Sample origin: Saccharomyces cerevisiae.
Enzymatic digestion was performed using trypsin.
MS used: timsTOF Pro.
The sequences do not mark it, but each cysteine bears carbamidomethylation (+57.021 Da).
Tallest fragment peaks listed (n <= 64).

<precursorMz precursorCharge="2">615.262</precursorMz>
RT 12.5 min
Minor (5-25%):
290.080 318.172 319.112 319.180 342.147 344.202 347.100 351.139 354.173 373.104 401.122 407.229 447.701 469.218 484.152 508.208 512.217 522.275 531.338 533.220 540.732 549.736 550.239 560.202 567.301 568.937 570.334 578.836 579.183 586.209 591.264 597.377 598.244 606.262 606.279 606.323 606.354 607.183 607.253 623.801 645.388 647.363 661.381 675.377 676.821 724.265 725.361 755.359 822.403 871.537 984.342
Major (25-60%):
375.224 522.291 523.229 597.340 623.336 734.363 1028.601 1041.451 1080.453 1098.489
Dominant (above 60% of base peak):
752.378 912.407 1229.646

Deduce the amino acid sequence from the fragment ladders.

The neutral mass of the precursor (m/z 615.262, 2+) is 1228.509 Da.

y ladder from the C-terminus, baseline water + proton = 19.018:
y? 375.224: +356.206 = a stretch of undetermined residues
y? 522.291: +147.067 = F
y? 623.336: +101.045 = T
y? 752.378: +129.042 = E
y? 912.407: +160.029 = C(+57.02)
y? 1041.451: +129.044 = E
y? 1098.489: +57.038 = G
Between the last y ion and the whole peptide (MH+): 131.03 = M

b ions, from the N-terminus, starting at a proton (1.007):
b? 607.183: +606.176 = a stretch of undetermined residues
b? 984.342: +377.159 = a stretch of undetermined residues
Mass difference, last b ion to MH+ minus H2O: 227.16 = a gap that could be K + V

From b 984.342, y 375.224 and the neutral mass: 129.04 = E

Combined: MGECETFE[227.16]. These steps give only the mass of each gap.

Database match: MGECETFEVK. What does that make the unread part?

- VK: calculated 227.163, observed 227.16
Peptide mass: 1228.510 Da (calculated).

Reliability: secure, 99%
Fragment ions:
- internal-EC, 290.080
- internal-GEC, 347.100
- y3, 375.224
- y7-H2O++, 447.701
- y8-H2O++, 512.217
- y4, 522.291
- y9-H2O++, 540.732
- y9++, 549.736
- precursor-H2O++, 606.262
- b5, 607.183
- y5, 623.336
- y6-H2O, 734.363
- y6, 752.378
- y7, 912.407
- b8, 984.342
- y8, 1041.451
- y9-H2O, 1080.453
- y9, 1098.489